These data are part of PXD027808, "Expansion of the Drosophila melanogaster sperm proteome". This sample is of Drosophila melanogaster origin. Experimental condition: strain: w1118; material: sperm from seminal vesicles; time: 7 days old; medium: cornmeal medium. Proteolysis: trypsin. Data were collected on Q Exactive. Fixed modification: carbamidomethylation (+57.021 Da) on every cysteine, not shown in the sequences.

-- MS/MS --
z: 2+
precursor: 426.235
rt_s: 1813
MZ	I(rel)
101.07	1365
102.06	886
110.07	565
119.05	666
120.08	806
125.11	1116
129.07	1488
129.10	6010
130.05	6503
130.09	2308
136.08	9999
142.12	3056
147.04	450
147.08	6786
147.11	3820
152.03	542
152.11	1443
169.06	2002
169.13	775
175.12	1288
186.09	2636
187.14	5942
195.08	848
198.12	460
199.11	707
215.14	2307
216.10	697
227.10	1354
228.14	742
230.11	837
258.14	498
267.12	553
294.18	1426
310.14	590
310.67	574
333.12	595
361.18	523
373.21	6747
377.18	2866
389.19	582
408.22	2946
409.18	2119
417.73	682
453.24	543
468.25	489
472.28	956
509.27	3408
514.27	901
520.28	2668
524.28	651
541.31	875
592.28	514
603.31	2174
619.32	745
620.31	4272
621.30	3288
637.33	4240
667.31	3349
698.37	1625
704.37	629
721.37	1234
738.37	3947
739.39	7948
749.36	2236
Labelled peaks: 147.11: y1 +K, 294.18: y2 +F, 408.22: y3 +N, 509.27: y4 +T, 637.33: y5 +Q, 738.37: y6 +T, 215.14: b2 +LT, 129.10: y1-H2O, 130.09: y1-NH3, 619.32: y5-H2O, 620.31: y5-NH3, 361.18: y6-NH3++, 187.14: a2, 101.07: imm Q, 120.08: imm F
Candidates, best first: {"LTQTNFK": "firm"}
Bonds covered: 6 of 6
Protein: Dynein heavy chain at 16F (Dhc16F, Q9VWZ3)
Protein positions: 618-624
Measured neutral mass: 850.455 Da
Apparently also in the isolation window: GQM[+15.9949]FPEK [z=2] - 186.09: b2, 333.12: b3, 373.21: y3, 520.28: y4, 667.31: y5